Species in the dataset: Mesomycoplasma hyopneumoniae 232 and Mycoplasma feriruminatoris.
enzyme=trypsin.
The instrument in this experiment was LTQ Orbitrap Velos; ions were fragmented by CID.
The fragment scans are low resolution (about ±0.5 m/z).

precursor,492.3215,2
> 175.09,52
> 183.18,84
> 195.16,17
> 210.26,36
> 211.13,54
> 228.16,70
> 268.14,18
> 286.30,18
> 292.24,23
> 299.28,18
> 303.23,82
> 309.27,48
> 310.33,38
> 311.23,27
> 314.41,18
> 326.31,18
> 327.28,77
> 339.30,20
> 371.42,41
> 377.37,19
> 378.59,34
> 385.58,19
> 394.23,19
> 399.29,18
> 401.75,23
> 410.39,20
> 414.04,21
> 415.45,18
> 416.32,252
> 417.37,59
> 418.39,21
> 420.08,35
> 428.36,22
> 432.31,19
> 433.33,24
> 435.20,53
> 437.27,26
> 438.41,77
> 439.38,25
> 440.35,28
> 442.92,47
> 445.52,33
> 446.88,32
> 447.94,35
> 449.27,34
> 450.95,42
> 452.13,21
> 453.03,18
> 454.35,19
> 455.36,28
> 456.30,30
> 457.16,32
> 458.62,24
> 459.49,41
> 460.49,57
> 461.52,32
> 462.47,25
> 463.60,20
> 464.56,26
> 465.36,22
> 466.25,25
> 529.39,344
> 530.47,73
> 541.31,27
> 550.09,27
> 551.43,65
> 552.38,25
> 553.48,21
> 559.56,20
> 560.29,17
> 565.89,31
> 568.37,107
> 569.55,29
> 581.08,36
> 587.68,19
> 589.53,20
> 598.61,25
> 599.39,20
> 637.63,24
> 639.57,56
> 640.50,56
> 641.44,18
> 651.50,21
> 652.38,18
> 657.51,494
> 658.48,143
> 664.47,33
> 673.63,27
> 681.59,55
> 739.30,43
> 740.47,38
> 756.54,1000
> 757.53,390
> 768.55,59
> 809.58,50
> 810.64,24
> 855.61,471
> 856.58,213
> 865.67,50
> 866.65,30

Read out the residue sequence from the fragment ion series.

The precursor ion at m/z 492.3215 carries charge 2+, so its neutral mass is 982.628 Da.

y ions in order from the C-terminus, measured from water plus a proton (19.018):
y1 175.09: +156.07 = R
y2 303.23: +128.14 = K/Q
y3 416.32: +113.09 = L/I
y4 529.39: +113.07 = L/I
y5 657.51: +128.12 = K/Q
y6 756.54: +99.03 = V
y7 855.61: +99.07 = V
Subtract the last y ion from the whole peptide (MH+): 128.03 = K/Q

Beginning at a proton (1.007), read the b ions from the N-terminus:
b 327.28: +326.27 = tentatively Y + Y
b 455.36: +128.08 = K/Q
b 568.37: +113.01 = L/I
b 681.59: +113.22 = L/I
b 809.58: +127.99 = K/Q
Interval from the last b ion to the full peptide (MH+ less H2O): 156.05 = R

For the matched peptide, KVVQILQR, the calculated mass is 982.629 Da. Caveat: nothing in these steps tells L from I or K from Q.

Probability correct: 0.99
Matched peaks: 175.09: y1, 210.26: b2-H2O, 211.13: b2-NH3, 303.23: y2, 309.27: b3-H2O, 327.28: b3, 416.32: y3, 417.37: y3 isotope, 438.41: b4-NH3, 439.38: b4-NH3 isotope, 455.36: b4, 529.39: y4, 530.47: y4 isotope, 551.43: b5-NH3, 552.38: b5-NH3 isotope, 568.37: b5, 569.55: b5 isotope, 657.51: y5, 658.48: y5 isotope, 664.47: b6-NH3, 681.59: b6, 756.54: y6, 757.53: y6 isotope, 809.58: b7, 810.64: b7 isotope, 855.61: y7, 856.58: y7 isotope